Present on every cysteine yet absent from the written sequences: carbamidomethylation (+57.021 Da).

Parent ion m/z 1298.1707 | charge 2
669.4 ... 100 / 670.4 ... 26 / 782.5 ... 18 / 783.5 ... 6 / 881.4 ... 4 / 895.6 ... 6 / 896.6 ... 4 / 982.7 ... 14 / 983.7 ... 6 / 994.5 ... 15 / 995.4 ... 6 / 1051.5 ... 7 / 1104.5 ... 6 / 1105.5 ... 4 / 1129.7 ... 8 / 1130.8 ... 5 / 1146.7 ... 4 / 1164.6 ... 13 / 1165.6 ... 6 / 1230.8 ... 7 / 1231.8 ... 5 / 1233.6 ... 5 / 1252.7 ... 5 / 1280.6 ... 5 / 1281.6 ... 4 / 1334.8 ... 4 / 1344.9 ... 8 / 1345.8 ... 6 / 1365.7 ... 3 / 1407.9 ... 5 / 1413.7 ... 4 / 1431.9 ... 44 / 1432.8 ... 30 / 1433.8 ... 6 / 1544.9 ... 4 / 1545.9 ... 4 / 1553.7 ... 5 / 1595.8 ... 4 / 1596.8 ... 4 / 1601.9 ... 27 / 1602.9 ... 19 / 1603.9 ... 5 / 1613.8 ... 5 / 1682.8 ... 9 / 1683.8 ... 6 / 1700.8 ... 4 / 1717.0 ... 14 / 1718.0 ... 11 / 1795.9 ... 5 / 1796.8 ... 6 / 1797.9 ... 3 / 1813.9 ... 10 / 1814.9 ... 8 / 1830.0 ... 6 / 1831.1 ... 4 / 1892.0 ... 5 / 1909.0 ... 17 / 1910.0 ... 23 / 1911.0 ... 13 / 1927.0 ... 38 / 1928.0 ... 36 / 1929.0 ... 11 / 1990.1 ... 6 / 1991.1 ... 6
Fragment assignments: 669.4 = y6, 782.5 = y7 +I, 895.6 = y8 +L, 982.7 = y9 +S, 1129.7 = y10 +F, 1230.8 = y11 +T, 1344.9 = y12 +N, 1431.9 = y13 +S, 1544.9 = y14 +I, 1601.9 = y15 +G, 1717.0 = y16 +D, 1830.0 = y17 +L, 1990.1 = y18 +C, 994.5 = b8, 1051.5 = b9 +G, 1164.6 = b10 +I, 1365.7 = b12 +SN, 1613.8 = b14 +TF, 1700.8 = b15 +S, 1813.9 = b16 +L, 1927.0 = b17 +I, 1146.7 = b10-H2O, 1233.6 = b11-H2O, 1595.8 = b14-H2O, 1682.8 = b15-H2O, 1795.9 = b16-H2O, 1909.0 = b17-H2O, 1910.0 = b17-NH3, 670.4 = y6+i, 783.5 = y7+i, 896.6 = y8+i, 983.7 = y9+i, 995.4 = b8+i, 1130.8 = y10+i, 1165.6 = b10+i, 1231.8 = y11+i, 1345.8 = y12+i, 1432.8 = y13+i, 1545.9 = y14+i, 1602.9 = y15+i, 1718.0 = y16+i, 1814.9 = b16+i, 1831.1 = y17+i, 1911.0 = b17-NH3+i, 1928.0 = b17+i, 1991.1 = y18+i
Best match: LPYTMCLDGISNTFSLIPQVLGR - firm
PTMs: only the fixed ones; Formula: C116H187N29O34S2; Explained intensity: 87%; Observed mass: 2594.327 Da

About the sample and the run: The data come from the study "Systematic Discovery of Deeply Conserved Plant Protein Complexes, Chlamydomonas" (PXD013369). Taxonomy: Chlamydomonas reinhardtii. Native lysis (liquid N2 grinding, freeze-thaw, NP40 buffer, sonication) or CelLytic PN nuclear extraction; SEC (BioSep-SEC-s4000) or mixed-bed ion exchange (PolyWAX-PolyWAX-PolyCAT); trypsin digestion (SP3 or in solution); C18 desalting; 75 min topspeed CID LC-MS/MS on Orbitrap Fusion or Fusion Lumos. Recorded for this sample: run type: fraction series; material: whole cells; fraction: 50. Protease: trypsin. These are CID spectra. MS2 resolution: low (0.5 m/z tolerance).